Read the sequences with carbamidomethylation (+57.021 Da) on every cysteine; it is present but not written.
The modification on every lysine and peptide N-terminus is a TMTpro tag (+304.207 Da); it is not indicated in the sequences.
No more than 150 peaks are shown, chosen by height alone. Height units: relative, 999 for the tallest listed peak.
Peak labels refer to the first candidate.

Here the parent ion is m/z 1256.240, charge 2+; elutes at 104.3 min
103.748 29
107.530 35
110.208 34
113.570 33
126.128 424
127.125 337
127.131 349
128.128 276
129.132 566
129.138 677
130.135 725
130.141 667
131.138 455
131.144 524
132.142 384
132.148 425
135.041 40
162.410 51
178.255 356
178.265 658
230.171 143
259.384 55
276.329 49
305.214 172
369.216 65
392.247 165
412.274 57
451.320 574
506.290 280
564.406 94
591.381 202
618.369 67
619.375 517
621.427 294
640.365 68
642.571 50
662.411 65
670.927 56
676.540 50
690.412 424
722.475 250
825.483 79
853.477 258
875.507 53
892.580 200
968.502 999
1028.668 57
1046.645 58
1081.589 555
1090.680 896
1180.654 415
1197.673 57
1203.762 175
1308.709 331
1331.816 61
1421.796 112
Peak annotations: 451.320 [y1]; 564.406 [y2]; 621.427 [y3]; 722.475 [y4]; 892.580 [y6]; 1090.680 [y8]; 1203.762 [y9]; 1331.816 [y10]; 392.247 [b1]; 506.290 [b2]; 619.375 [b3]; 690.412 [b4]; 853.477 [b5]; 968.502 [b6]; 1081.589 [b7]; 1180.654 [b8]; 1308.709 [b9]; 1421.796 [b10]; 591.381 [a3]; 825.483 [a5]; 369.216 [int(LPTG)]; 305.214 [tag ion]; 126.128 [reporter ion]; 127.125 [reporter ion]; 127.131 [reporter ion]; 128.128 [reporter ion]; 129.132 [reporter ion]; 129.138 [reporter ion]; 130.135 [reporter ion]; 130.141 [reporter ion]; 131.138 [reporter ion]; 131.144 [reporter ion]; 132.142 [reporter ion]; 132.148 [reporter ion]
Likeliest peptide: SNLAYDIVQLPTGLTGIK
Conf.: firm
Formula: C102[13C]14H193N23[15N]4O33
Monoisotopic mass: 2510.4605 Da
Matched intensity: 86%
Bond coverage: 15 of 17
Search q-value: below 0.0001
Precursor neutral mass: 2510.465 Da

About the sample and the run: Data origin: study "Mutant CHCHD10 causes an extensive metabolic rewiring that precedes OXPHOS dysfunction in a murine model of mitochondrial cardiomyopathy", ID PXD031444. Organism(s): Mus musculus. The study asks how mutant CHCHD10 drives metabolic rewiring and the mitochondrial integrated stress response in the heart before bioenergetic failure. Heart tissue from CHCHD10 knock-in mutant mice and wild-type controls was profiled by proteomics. The digesting enzyme was trypsin. These are HCD spectra acquired on Orbitrap Fusion Lumos.